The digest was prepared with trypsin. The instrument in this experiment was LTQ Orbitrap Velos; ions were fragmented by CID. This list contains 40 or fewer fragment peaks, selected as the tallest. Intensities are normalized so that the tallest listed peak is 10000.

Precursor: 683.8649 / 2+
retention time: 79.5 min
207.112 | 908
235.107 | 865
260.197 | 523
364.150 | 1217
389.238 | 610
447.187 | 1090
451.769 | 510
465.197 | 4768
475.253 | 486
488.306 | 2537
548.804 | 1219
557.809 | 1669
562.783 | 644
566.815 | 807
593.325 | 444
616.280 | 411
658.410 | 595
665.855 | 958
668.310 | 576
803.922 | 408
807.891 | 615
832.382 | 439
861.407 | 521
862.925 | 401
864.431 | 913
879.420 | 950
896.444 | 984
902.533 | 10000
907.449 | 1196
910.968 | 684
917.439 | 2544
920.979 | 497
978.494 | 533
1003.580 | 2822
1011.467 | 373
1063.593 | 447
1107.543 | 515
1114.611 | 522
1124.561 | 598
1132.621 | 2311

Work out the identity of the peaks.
{"260.197": "y2", "389.238": "y3", "488.306": "y4", "658.410": "y6", "902.533": "y8", "451.769": "y8++", "1003.580": "y9", "1132.621": "y10", "566.815": "y10++", "235.107": "b2", "364.150": "b3", "465.197": "b4", "879.420": "b8", "978.494": "b9", "1107.543": "b10", "1114.611": "y10-H2O", "557.809": "y10-H2O++", "593.325": "y11-H2O++", "447.187": "b4-H2O", "861.407": "b8-H2O", "207.112": "a2"}

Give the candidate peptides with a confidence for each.
YAETPFGIVELK
Confidence: 99%
Alternative assignments: none in contention

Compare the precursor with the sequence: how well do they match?
The computed m/z is 683.8663; the error is therefore -2.0 ppm.